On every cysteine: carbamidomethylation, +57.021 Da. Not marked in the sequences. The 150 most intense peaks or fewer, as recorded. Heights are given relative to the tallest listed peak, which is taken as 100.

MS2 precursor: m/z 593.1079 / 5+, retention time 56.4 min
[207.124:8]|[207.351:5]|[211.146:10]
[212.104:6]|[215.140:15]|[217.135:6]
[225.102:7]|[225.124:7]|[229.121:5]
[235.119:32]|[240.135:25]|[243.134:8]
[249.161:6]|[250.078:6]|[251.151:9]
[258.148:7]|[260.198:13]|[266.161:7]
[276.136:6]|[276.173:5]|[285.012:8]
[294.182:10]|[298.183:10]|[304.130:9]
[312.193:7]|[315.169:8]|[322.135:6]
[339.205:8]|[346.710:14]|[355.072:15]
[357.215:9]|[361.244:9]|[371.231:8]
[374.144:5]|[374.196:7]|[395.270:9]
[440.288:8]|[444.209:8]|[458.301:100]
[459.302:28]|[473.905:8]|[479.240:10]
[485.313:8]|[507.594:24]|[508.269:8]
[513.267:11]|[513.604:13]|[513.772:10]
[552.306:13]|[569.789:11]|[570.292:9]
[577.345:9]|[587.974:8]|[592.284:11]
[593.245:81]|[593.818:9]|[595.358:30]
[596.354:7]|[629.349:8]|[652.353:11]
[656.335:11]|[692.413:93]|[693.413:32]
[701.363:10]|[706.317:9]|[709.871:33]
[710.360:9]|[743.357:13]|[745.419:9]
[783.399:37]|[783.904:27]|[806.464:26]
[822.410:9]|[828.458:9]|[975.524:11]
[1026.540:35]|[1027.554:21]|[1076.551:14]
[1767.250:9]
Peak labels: 260.198 (y2+); 361.244 (y3+); 458.301 (y4+); 595.358 (y5+); 298.183 (y5++); 692.413 (y6+); 346.710 (y6++); 806.464 (y7+); 1026.540 (y9+); 357.215 (b3+); 485.313 (b4+); 828.458 (b7+); 975.524 (b8+); 552.306 (b9++); 652.353 (b11++); 709.871 (b12++); 783.399 (b13++); 440.288 (y4-H2O+); 577.345 (y5-H2O+); 569.789 (y10-NH3++); 211.146 (b2-NH3+); 339.205 (b3-H2O+); 701.363 (b12-NH3++); 207.124 (int. PH-CO); 212.104 (int. NP); 215.140 (int. TI); 225.124 (int. IE-H2O); 229.121 (int. VE); 235.119 (int. PH); 240.135 (int. EK-H2O); 243.134 (int. IE); 258.148 (int. EK); 276.136 (int. FQ); 276.173 (int. FK); 294.182 (int. PTI-H2O); 312.193 (int. PTI); 371.231 (int. EKI); 444.209 (int. KAED); 459.302 (y4+ 13C); 570.292 (y10-NH3++ 13C); 693.413 (y6+ 13C); 783.904 (b13++ 13C)
Best match: KVEKIDDFKAEDFQIEGYNPHPTIK (very strong, 99%)
Modifications: none | Mass error: +3.8 ppm | Share of listed intensity explained: 65% | Bond coverage: 15 of 24 | Protein: Thymidylate synthase (TYMS, P04818) | Observed mass: 2960.503 Da | Residues the ladder does not order: K1-E3, I5-D7, A10-E11, Q14-E16, G17-Y18, I24-K25

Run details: The material is from Homo sapiens. Experimental condition: material: cultured colon cancer cells; method: Q Exactive LC-MS/MS. Digested with trypsin. Spectra were acquired by HCD fragmentation.